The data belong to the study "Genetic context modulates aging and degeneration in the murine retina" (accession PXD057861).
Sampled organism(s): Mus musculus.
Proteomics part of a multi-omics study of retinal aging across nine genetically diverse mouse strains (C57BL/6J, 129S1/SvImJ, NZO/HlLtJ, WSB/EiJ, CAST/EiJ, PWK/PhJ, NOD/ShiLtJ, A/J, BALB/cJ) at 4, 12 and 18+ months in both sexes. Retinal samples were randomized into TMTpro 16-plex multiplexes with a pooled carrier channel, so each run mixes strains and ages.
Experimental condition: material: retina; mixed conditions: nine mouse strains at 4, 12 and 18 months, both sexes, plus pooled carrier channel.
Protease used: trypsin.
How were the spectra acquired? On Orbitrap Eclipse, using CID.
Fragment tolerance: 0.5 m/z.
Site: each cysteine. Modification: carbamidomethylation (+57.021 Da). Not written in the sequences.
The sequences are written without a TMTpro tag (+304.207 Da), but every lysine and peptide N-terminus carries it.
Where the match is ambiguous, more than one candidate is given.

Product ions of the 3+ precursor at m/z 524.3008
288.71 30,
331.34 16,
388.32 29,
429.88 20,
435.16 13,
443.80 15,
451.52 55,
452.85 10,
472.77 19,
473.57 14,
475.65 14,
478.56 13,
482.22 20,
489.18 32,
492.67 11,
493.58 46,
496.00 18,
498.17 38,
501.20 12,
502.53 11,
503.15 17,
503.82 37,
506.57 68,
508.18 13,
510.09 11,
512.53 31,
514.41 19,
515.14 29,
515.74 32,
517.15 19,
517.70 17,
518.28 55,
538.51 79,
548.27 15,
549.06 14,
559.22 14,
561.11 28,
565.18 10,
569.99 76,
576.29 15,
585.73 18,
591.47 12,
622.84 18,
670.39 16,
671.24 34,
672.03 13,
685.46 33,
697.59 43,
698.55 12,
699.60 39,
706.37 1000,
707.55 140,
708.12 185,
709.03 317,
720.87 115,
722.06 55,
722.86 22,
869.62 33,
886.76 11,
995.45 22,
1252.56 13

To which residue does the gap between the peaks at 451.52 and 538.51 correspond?
Spacing 86.99 -> serine (S), residue mass 87.03.

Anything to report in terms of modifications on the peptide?
The answer is no.

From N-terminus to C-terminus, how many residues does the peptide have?
Peptide length = 7 residues.

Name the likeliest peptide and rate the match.
RDFYFSK - high, 85%

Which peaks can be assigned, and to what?
451.52 [y1], 538.51 [y2], 685.46 [y3], 288.71 [b2++], 561.11 [b6++], 706.37 [b3-NH3], 869.62 [b4-NH3], 707.55 [b3-NH3 M+1]

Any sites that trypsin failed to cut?
Uncut after R1; total 1.

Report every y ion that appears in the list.
y1, y2 and y3.

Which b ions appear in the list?
b2 and b6.